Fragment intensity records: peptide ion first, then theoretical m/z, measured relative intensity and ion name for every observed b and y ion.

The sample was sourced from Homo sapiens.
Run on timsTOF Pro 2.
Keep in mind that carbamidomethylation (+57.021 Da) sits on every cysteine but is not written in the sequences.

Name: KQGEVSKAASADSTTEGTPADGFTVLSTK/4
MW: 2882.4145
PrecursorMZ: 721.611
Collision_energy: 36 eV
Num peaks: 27
248.16 16 y2
335.19 91 y3
414.73 60 b8²⁺
448.28 31 y4
519.78 16 y10²⁺
547.34 40 y5
568.30 85 y11²⁺
586.80 16 b12²⁺
629.33 53 b6
630.31 18 b13²⁺
648.39 57 y6
680.84 18 b14²⁺
757.42 16 b7
795.46 100 y7
824.39 50 b17²⁺
852.48 32 y8
874.92 15 b18²⁺
899.49 81 b9
967.51 34 y9
1038.55 35 y10
1135.60 54 y11
1171.57 19 y24²⁺
1172.59 18 b12
1218.58 53 b25²⁺
1259.62 35 b13
1293.67 31 y13
1360.67 16 b14

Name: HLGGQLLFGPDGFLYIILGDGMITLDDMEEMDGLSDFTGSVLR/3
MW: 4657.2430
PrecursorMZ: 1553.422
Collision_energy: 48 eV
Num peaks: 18
387.27 37 y3
606.34 46 b6
632.37 27 y6
699.34 100 y13²⁺
866.49 13 b8
894.47 46 y8
978.04 92 b18²⁺
981.50 37 y9
1094.58 13 y10
1135.59 29 b11
1151.61 29 y11
1158.10 15 b22²⁺
1214.64 13 b23²⁺
1265.16 15 b24²⁺
1266.57 44 y23²⁺
1266.63 31 y12
1352.59 27 y25²⁺
1696.82 26 b31²⁺

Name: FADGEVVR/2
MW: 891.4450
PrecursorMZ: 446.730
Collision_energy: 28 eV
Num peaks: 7
274.19 18 y2
373.26 4 y3
502.30 21 y4
520.20 14 b5
559.32 100 y5
674.35 55 y6
745.38 35 y7

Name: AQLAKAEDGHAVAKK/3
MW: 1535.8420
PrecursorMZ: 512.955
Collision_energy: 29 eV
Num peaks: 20
313.19 85 b3
327.21 18 y6²⁺
355.72 38 y7²⁺
384.22 74 b4
445.31 45 y4
477.75 100 y9²⁺
511.26 62 b10²⁺
512.32 15 b5
513.27 83 y10²⁺
516.35 35 y5
546.78 35 b11²⁺
577.32 97 y11²⁺
612.84 52 y12²⁺
669.38 42 y13²⁺
712.40 89 b7
825.46 94 y8
884.45 78 b9
954.50 37 y9
1025.54 51 y10
1092.54 72 b11

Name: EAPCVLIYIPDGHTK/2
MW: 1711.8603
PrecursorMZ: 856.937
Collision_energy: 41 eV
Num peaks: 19
248.16 50 y2
385.22 47 y3
442.24 74 y4
458.17 17 b4
557.24 57 b5
557.27 44 y5
654.32 100 y6
670.32 49 b6
767.40 21 y7
783.41 9 b7
930.47 41 y8
946.47 32 b8
1043.55 48 y9
1059.55 20 b9
1156.61 46 b10
1156.64 46 y10
1255.70 26 y11
1465.71 18 b13
1512.79 10 y13

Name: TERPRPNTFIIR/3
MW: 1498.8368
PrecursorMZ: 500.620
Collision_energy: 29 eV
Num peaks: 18
175.12 21 y1
274.68 16 y4²⁺
320.68 12 b5²⁺
369.21 8 b6²⁺
387.20 14 b3
401.29 20 y3
426.23 13 b7²⁺
476.75 25 b8²⁺
484.25 14 b4
508.80 24 y8²⁺
548.36 30 y4
550.29 54 b9²⁺
557.33 100 y9²⁺
606.83 25 b10²⁺
649.40 23 y5
663.37 14 b11²⁺
763.45 18 y6
860.50 16 y7

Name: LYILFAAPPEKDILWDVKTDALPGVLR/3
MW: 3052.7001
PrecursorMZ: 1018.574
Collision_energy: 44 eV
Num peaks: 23
277.15 41 b2
390.24 38 b3
503.32 87 b4
535.32 17 y10²⁺
541.35 51 y5
584.86 100 y11²⁺
650.39 17 b5
721.43 67 b6
735.41 88 y13²⁺
736.41 72 b13²⁺
840.49 14 y8
941.54 36 y9
943.51 17 b16²⁺
993.04 93 b17²⁺
1034.58 48 y18²⁺
1131.63 58 y20²⁺
1165.13 16 b20²⁺
1167.15 91 y21²⁺
1168.70 33 y11
1202.67 91 y22²⁺
1276.20 80 y23²⁺
1334.23 71 b24²⁺
1471.82 39 b13

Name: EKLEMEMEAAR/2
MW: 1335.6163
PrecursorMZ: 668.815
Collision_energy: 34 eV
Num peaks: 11
246.16 13 y2
258.14 37 b2
371.23 26 b3
446.24 47 y4
500.27 12 b4
577.28 41 y5
631.31 27 b5
706.32 100 y6
837.36 91 y7
966.40 55 y8
1079.49 57 y9